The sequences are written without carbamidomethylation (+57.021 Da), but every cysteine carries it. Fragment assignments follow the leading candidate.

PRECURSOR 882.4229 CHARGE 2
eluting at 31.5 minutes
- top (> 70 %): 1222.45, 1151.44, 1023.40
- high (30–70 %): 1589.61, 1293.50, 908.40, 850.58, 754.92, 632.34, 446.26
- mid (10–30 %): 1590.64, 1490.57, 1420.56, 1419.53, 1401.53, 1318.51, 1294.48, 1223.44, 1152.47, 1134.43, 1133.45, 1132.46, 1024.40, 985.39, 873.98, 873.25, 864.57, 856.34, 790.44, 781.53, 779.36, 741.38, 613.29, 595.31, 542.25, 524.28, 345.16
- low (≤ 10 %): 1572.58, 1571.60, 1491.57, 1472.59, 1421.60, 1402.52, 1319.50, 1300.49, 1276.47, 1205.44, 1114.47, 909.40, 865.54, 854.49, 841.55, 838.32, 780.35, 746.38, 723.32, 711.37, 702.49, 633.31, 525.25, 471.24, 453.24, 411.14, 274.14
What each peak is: 274.14 (y2), 345.16 (y3), 446.26 (y4), 632.34 (y5), 779.36 (y6), 908.40 (y7), 1023.40 (y8), 1151.44 (y9), 1222.45 (y10), 1293.50 (y11), 711.37 (y12(2+)), 754.92 (y13(2+)), 790.44 (y14(2+)), 471.24 (b5), 542.25 (b6), 613.29 (b7), 741.38 (b8), 856.34 (b9), 985.39 (b10), 1132.46 (b11), 1318.51 (b12), 1419.53 (b13), 1490.57 (b14), 1589.61 (b15), 1205.44 (y10-NH3), 1276.47 (y11-NH3), 702.49 (y12-H2O(2+)), 781.53 (y14-H2O(2+)), 453.24 (b5-H2O), 524.28 (b6-H2O), 595.31 (b7-H2O), 723.32 (b8-H2O), 838.32 (b9-H2O), 1114.47 (b11-H2O), 1300.49 (b12-H2O), 1401.53 (b13-H2O), 1472.59 (b14-H2O), 1571.60 (b15-H2O), 873.25 (prec-H2O(2+)), 633.31 (y5 iso1), 780.35 (y6 iso1), 909.40 (y7 iso1), 1024.40 (y8 iso1), 1152.47 (y9 iso1), 1223.44 (y10 iso1), 1294.48 (y11 iso1), 1319.50 (b12 iso1), 1420.56 (b13 iso1), 1590.64 (b15 iso1)
Sequence: ALASQAAQDEM[Oxidation]WTAVR
Probability: 99%
Formula: C74H118N22O26S; Monoisotopic mass: 1762.8308 Da; Precursor mass error: +0.2 ppm; Intensity explained: 87%; Cleavages seen: 14 of 15; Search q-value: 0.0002; Precursor neutral mass: 1762.831 Da

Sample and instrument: Sample conditions: run type: standard; material: synthetic tryptic peptide pool. Tandem mass spectra were obtained on Orbitrap Fusion ETD by means of CID fragmentation. Fragment m/z values are accurate only to about 0.5. The peptides are synthetic standards.